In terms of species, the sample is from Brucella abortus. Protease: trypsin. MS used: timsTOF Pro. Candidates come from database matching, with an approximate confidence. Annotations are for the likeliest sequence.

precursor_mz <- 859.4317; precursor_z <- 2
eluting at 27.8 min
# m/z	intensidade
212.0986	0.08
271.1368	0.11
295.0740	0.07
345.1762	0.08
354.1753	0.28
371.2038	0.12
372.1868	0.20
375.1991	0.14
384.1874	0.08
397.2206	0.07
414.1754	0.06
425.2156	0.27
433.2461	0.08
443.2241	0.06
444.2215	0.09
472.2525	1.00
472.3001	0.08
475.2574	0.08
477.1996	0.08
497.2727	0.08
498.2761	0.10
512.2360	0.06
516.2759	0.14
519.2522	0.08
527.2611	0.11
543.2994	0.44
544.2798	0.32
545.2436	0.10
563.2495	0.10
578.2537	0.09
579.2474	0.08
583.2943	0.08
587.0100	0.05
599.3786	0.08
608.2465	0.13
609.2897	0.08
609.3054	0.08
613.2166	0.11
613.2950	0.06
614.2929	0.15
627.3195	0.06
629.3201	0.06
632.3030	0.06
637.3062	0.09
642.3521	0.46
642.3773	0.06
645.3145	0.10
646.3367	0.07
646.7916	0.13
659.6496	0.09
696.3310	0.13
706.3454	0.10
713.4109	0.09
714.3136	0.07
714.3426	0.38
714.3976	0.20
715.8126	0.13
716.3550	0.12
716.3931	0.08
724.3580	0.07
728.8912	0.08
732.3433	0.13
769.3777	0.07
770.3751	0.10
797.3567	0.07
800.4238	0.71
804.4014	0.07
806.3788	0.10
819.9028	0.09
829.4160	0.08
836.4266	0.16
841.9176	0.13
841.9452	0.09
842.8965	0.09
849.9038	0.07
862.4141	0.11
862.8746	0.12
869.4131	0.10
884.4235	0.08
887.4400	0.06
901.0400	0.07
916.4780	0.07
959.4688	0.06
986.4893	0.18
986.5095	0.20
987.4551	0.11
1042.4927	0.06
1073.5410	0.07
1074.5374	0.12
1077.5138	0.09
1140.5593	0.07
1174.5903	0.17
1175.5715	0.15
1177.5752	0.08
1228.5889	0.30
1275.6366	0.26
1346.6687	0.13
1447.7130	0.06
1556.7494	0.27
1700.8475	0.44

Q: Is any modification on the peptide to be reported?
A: None to report.

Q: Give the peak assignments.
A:
375.1991,y3 +AER
472.2525,y4 +P
642.3521,y6 +VA
800.4238,y8 +SA
986.5095,y9 +W
1073.5410,y10 +S
1174.5903,y11 +T
1275.6366,y12 +T
1346.6687,y13 +A
1447.7130,y14 +T
724.3580,y14²⁺
271.1368,b3 +AAQ
372.1868,b4 +T
443.2241,b5 +A
544.2798,b6 +T
645.3145,b7 +T
732.3433,b8 +S
1175.5715,b12
629.3201,y12-H2O²⁺
354.1753,b4-H2O
425.2156,b5-H2O
627.3195,b7-H2O
714.3426,b8-H2O
987.4551,b10-H2O
1228.5889,b13-H2O
516.2759,a6
444.2215,int WSAV

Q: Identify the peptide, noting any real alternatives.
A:
1. AAQTATTSWSAVAPAER | 99%